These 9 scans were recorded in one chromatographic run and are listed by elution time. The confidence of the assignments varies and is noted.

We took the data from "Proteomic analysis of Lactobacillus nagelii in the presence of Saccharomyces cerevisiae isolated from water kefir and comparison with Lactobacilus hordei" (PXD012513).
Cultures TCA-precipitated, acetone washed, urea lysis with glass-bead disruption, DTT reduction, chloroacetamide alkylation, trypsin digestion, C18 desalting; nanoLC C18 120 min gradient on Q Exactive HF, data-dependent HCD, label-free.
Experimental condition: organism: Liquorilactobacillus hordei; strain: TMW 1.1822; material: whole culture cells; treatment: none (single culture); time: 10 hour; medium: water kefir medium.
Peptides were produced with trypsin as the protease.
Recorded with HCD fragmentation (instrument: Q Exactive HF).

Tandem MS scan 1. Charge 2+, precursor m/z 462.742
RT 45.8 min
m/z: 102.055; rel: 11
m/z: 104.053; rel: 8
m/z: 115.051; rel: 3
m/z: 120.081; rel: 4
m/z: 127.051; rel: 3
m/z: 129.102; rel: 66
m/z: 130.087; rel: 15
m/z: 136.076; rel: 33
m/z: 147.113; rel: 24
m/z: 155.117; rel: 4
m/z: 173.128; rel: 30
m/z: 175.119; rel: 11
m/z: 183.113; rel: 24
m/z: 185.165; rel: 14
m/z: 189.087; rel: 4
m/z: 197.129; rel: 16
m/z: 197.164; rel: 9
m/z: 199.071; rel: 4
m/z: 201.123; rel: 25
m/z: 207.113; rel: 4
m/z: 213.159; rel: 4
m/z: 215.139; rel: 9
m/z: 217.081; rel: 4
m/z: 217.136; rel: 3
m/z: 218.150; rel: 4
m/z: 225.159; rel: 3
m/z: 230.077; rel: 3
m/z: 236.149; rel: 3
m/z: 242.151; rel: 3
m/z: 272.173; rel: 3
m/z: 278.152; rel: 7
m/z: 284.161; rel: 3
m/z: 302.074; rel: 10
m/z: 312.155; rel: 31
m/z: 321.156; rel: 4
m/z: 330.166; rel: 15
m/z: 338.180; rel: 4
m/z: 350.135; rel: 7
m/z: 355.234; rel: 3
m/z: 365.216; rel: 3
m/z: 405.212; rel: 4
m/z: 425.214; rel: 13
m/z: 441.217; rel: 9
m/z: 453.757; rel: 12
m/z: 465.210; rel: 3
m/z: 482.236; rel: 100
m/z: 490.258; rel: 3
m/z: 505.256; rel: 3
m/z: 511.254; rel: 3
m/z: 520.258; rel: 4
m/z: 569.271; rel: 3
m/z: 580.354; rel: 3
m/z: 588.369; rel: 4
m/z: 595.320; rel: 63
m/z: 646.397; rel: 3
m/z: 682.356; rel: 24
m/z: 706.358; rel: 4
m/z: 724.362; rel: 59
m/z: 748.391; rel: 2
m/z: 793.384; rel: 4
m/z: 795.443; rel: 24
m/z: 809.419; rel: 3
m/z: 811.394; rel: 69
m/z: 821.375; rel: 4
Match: LSEIGSYR [99%]
Modifications: none
Molecular formula: C40H65N11O14
Calculated monoisotopic mass: 923.4712 Da
Cleavages seen: 7 of 7
Fragment assignments: 102.055: imm. E; 136.076: imm. Y; 173.128: a2; 175.119: y1; 183.113: b2-H2O; 189.087: int SE-CO; 199.071: int SE-H2O; 201.123: b2; 217.081: int SE; 312.155: b3-H2O; 321.156: y2-NH3; 330.166: b3; 338.180: y2; 425.214: y3; 465.210: y4-NH3; 482.236: y4; 595.320: y5; 706.358: y6-H2O; 724.362: y6; 793.384: y7-H2O; 811.394: y7

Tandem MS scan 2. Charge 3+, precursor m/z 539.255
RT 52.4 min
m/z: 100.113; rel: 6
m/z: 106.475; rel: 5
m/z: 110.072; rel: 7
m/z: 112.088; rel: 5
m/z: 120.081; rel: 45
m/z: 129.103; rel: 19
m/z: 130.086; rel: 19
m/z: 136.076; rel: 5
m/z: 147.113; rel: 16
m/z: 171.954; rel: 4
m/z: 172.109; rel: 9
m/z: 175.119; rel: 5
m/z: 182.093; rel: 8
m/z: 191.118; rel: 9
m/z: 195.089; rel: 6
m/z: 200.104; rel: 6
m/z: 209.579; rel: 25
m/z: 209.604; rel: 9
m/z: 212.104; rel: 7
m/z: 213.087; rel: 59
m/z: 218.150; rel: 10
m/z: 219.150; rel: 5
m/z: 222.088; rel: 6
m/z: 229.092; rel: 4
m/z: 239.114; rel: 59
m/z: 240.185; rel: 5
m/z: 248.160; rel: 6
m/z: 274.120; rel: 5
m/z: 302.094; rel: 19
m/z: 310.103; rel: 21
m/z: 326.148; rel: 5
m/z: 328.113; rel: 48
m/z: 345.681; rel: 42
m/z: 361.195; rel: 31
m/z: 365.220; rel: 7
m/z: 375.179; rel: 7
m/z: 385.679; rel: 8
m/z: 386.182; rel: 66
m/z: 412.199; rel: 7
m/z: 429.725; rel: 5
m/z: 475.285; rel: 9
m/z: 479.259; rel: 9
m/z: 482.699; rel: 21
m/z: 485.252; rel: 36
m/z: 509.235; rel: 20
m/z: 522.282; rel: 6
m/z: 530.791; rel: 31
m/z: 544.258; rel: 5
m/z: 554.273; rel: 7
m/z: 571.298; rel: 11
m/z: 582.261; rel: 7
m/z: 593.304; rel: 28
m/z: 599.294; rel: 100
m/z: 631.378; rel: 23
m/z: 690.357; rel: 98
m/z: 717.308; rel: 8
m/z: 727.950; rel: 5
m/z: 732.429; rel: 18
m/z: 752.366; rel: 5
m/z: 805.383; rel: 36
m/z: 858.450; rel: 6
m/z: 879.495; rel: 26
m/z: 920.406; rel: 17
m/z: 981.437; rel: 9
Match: THFVNPDDPNNFAK [99%]
Modifications: none
Molecular formula: C72H102N20O23
Calculated monoisotopic mass: 1614.7427 Da
Cleavages seen: 12 of 13
Fragment assignments: 110.072: imm. H; 120.081: imm. F; 129.103: y1-H2O; 130.086: y1-NH3; 147.113: y1; 212.104: int NP; 213.087: int PD; 218.150: y2; 229.092: int NN; 239.114: b2; 326.148: int PNN; 328.113: int PDD; 345.681: y6++; 365.220: y3; 386.182: b3; 479.259: y4; 485.252: b4; 509.235: y9++; 571.298: a5; 582.261: b5-NH3; 593.304: y5; 599.294: b5; 690.357: y6; 805.383: y7; 920.406: y8

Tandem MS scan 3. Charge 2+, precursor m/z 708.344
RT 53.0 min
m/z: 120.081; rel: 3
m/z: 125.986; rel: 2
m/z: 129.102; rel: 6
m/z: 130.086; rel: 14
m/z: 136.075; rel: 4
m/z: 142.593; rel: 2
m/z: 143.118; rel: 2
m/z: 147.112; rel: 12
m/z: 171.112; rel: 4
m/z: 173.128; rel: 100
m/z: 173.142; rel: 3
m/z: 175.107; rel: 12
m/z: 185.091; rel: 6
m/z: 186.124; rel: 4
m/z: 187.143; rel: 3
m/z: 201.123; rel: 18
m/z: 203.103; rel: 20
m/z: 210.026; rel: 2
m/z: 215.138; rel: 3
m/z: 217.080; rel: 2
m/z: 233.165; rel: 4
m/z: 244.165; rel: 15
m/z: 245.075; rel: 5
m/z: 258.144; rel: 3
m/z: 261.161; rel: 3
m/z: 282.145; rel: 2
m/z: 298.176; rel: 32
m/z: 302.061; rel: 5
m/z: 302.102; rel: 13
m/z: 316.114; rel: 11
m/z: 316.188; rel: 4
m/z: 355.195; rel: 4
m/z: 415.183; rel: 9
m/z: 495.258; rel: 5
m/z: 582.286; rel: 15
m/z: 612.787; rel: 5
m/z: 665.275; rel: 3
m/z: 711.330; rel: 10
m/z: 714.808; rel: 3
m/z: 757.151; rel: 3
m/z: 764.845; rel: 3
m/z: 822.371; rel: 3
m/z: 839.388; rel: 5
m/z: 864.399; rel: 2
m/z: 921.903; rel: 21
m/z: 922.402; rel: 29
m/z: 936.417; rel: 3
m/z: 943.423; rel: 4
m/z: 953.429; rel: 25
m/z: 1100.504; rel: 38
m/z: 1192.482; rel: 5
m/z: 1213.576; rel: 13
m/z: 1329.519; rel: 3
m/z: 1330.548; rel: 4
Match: TTIFNQESGYQK [99%]
Modifications: none
Molecular formula: C62H94N16O22
Calculated monoisotopic mass: 1414.6729 Da
Cleavages seen: 8 of 11
Fragment assignments: 120.081: imm. F; 129.102: y1-H2O; 130.086: y1-NH3; 136.075: imm. Y; 147.112: y1; 175.107: a2; 185.091: b2-H2O; 187.143: int TI-CO; 203.103: b2; 215.138: int TI; 217.080: int ES; 233.165: int IF-CO; 258.144: y2-NH3; 261.161: int IF; 298.176: b3-H2O; 316.188: b3; 495.258: y4; 582.286: y5; 711.330: y6; 822.371: y7-NH3; 839.388: y7; 936.417: y8-NH3; 953.429: y8; 1100.504: y9; 1213.576: y10

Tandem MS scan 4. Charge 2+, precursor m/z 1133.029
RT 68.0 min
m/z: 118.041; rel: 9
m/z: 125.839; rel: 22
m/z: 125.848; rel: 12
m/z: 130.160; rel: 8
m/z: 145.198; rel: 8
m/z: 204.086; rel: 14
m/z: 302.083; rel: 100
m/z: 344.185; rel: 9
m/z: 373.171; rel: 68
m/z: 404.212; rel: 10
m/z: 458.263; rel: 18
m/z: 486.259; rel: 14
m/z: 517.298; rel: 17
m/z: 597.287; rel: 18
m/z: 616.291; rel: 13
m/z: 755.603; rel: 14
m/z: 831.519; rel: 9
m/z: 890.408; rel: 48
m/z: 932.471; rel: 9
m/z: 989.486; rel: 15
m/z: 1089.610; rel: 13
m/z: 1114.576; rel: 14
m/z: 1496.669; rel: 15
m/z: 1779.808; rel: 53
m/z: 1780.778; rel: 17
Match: TGVDIPGEASGYEGPSTQSDIGK [60%]
Fragment assignments: 373.171: b4; 458.263: a5; 486.259: b5; 890.408: y18++; 932.471: y9; 989.486: y10; 1496.669: y15; 1779.808: y18

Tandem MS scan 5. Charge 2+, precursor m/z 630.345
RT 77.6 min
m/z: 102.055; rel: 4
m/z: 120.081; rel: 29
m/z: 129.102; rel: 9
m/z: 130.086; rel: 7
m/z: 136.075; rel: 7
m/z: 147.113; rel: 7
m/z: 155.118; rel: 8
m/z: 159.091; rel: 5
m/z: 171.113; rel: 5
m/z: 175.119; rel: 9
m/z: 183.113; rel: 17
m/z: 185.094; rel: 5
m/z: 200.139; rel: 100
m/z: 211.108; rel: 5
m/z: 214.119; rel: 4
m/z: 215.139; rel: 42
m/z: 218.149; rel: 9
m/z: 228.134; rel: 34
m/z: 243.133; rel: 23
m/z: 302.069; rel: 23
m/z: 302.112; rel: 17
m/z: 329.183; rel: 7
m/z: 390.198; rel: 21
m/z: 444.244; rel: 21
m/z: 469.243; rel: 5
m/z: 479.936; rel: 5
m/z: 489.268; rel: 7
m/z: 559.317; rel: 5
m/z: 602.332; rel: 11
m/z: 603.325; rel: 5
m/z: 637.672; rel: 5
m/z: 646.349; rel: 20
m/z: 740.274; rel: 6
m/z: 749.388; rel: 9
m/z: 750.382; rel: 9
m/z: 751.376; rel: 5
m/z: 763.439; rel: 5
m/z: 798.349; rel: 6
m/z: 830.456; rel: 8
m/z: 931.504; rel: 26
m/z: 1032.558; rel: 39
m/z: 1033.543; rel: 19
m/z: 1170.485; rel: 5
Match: NLTTDLLVNEK [99%]
Modifications: none
Molecular formula: C54H94N14O20
Calculated monoisotopic mass: 1258.6769 Da
Cleavages seen: 6 of 10
Fragment assignments: 102.055: imm. E; 129.102: y1-H2O; 130.086: y1-NH3; 147.113: y1; 200.139: a2; 211.108: b2-NH3; 214.119: int VN; 215.139: int LT; 228.134: b2; 329.183: b3; 390.198: y3; 489.268: y4; 830.456: y7; 931.504: y8; 1032.558: y9

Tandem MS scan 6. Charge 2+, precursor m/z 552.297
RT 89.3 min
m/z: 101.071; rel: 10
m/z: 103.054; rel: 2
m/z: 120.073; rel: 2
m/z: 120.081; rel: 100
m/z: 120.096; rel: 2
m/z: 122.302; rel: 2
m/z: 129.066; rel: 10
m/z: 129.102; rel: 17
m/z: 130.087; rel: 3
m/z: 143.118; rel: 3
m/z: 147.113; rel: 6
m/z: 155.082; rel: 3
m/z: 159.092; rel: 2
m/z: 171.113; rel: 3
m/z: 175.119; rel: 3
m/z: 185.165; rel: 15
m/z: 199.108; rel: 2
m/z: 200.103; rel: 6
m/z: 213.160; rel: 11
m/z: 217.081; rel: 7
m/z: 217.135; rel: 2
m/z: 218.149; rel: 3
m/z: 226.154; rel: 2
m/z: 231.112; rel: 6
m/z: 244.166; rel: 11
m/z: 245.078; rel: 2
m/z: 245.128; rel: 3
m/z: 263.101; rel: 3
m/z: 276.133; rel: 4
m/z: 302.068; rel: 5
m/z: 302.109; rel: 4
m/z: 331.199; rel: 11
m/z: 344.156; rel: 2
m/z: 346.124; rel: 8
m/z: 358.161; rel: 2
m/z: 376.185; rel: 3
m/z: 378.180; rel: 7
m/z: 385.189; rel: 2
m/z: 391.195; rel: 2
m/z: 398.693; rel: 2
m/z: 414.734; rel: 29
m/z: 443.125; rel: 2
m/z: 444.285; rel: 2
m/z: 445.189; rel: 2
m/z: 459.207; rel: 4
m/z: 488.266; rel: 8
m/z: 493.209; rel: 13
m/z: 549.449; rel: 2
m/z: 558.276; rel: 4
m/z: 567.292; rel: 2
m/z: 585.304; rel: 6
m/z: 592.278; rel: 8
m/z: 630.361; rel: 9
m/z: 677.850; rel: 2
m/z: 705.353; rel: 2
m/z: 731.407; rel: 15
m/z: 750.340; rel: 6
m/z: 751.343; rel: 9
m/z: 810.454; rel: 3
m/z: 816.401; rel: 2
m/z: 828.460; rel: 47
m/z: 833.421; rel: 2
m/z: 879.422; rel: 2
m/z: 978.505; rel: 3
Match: GAFPTWLSPK [99%]
Modifications: none
Molecular formula: C54H78N12O13
Calculated monoisotopic mass: 1102.5811 Da
Cleavages seen: 8 of 9
Fragment assignments: 101.071: a2; 120.081: imm. F; 129.066: b2; 129.102: y1-H2O; 130.087: y1-NH3; 147.113: y1; 159.092: imm. W; 171.113: int PT-CO; 199.108: int PT; 217.135: int FP-CO; 226.154: y2-H2O; 244.166: y2; 245.128: int FP; 276.133: b3; 331.199: y3; 385.189: int PTW; 414.734: y7++; 444.285: y4; 488.266: y8++; 585.304: int PTWLS; 630.361: y5; 731.407: y6; 810.454: y7-H2O; 828.460: y7

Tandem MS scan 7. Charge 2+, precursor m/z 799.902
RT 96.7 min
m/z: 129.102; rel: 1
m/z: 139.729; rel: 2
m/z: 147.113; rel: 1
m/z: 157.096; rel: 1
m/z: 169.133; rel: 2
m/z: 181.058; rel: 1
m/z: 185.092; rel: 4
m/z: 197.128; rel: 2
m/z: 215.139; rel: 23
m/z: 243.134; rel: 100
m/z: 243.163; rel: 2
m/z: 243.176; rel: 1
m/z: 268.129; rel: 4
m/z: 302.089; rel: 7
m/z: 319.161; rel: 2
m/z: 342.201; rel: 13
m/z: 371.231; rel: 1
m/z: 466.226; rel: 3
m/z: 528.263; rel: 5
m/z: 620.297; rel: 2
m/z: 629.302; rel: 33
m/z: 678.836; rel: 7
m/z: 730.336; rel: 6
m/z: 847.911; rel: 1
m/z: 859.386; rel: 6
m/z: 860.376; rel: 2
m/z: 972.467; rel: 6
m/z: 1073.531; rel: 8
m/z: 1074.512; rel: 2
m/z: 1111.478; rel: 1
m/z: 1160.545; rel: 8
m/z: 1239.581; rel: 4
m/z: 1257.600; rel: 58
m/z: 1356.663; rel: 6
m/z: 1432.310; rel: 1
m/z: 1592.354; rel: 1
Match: IEVPSTLETYFGDK [99%]
Modifications: none
Molecular formula: C73H111N15O25
Calculated monoisotopic mass: 1597.7876 Da
Cleavages seen: 10 of 13
Fragment assignments: 129.102: y1-H2O; 147.113: y1; 157.096: int PS-CO; 169.133: int VP-CO; 185.092: int PS; 197.128: int VP; 215.139: a2; 243.134: b2; 319.161: y3; 342.201: b3; 466.226: y4; 528.263: y9-H2O++; 620.297: y11-H2O++; 629.302: y5; 678.836: y12++; 730.336: y6; 859.386: y7; 972.467: y8; 1160.545: y10; 1239.581: y11-H2O; 1257.600: y11; 1356.663: y12

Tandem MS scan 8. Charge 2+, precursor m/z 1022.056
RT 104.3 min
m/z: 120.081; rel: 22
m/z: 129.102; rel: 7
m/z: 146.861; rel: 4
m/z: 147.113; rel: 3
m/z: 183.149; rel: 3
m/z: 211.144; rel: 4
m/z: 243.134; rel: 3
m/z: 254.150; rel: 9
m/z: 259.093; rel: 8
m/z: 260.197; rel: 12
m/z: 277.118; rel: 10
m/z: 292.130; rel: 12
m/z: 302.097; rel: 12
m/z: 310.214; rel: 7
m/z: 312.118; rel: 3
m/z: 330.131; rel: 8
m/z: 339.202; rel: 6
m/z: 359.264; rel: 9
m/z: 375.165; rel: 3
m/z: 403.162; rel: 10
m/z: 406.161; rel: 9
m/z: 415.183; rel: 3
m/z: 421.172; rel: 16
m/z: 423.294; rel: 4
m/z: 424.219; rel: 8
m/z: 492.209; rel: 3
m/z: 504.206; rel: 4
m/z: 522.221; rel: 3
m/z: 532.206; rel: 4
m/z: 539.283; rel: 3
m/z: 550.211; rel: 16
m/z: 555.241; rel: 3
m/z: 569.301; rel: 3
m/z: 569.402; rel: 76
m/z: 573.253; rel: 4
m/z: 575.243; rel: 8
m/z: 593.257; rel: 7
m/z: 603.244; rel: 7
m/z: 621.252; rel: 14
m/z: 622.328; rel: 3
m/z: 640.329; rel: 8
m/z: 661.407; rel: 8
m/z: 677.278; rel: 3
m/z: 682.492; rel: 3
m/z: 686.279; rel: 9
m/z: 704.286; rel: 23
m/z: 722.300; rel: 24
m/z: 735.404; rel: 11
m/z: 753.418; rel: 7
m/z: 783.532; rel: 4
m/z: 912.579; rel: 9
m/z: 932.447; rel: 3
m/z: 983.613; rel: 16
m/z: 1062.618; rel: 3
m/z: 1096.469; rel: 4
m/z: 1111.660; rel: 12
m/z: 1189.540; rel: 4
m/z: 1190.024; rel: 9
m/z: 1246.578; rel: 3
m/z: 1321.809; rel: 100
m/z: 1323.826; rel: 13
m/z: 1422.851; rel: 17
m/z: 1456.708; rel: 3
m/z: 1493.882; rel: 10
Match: SGFEEATPIQAETIPLVLK [99%]
Modifications: none
Molecular formula: C93H151N21O30
Calculated monoisotopic mass: 2042.0936 Da
Cleavages seen: 14 of 18
Fragment assignments: 120.081: imm. F; 129.102: y1-H2O; 147.113: y1; 183.149: int PI-CO; 211.144: int PI; 259.093: int EE; 260.197: y2; 277.118: int FE; 292.130: b3; 310.214: int PLV; 312.118: int EEA-H2O; 330.131: int EEA; 339.202: int PIQ; 359.264: y3; 403.162: b4-H2O; 406.161: int FEE; 421.172: b4; 423.294: int IPLV; 522.221: a5; 532.206: b5-H2O; 539.283: int PIQAE; 550.211: b5; 569.402: y5; 593.257: a6; 603.244: b6-H2O; 621.252: b6; 640.329: int PIQAET; 661.407: y12++; 682.492: y6; 704.286: b7-H2O; 722.300: b7; 783.532: y7; 912.579: y8; 983.613: y9; 1111.660: y10; 1321.809: y12; 1422.851: y13; 1456.708: b14-H2O; 1493.882: y14

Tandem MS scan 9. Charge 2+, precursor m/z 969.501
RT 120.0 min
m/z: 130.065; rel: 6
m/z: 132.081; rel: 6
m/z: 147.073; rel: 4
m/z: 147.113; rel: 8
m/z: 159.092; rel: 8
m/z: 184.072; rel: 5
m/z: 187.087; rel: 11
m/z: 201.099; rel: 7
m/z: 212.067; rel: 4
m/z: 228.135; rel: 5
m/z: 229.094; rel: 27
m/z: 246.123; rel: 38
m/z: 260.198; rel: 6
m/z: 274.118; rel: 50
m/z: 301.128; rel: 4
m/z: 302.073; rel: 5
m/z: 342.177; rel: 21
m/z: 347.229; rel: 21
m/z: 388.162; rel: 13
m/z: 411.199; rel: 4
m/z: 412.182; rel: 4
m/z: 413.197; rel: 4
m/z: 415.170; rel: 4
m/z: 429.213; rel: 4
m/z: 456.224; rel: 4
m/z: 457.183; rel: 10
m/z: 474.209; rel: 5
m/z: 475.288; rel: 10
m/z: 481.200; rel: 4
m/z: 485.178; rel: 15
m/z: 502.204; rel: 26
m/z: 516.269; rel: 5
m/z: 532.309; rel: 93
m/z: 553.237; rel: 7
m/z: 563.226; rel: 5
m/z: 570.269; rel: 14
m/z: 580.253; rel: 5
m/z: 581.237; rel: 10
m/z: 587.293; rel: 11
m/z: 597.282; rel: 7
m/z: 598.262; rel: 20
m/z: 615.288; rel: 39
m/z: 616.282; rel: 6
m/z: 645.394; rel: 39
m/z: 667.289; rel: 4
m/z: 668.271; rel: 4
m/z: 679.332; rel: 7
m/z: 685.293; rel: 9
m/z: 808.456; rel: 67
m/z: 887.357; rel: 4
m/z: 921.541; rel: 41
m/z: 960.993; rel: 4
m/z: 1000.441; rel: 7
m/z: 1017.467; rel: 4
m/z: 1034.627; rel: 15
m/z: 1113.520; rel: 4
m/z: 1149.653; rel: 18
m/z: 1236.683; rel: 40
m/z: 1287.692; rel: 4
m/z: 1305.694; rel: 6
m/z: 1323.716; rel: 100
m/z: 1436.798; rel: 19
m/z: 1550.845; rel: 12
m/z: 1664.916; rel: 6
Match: SWNNLSSDIIYIGQSLK [99%]
Modifications: none
Molecular formula: C87H136N22O28
Calculated monoisotopic mass: 1936.9894 Da
Cleavages seen: 15 of 16
Fragment assignments: 147.113: y1; 159.092: imm. W; 201.099: int NN-CO; 228.135: int NL; 229.094: int NN; 246.123: a2; 260.198: y2; 274.118: b2; 301.128: int WN; 342.177: int NNL; 347.229: y3; 388.162: b3; 415.170: int WNN; 474.209: a4; 475.288: y4; 485.178: b4-NH3; 502.204: b4; 532.309: y5; 587.293: a5; 597.282: b5-H2O; 598.262: b5-NH3; 615.288: b5; 645.394: y6; 685.293: b6-NH3; 808.456: y7; 887.357: b8-NH3; 921.541: y8; 960.993: prec-NH3++; 1000.441: b9-NH3; 1017.467: b9; 1034.627: y9; 1113.520: b10-NH3; 1149.653: y10; 1236.683: y11; 1305.694: y12-H2O; 1323.716: y12; 1436.798: y13; 1550.845: y14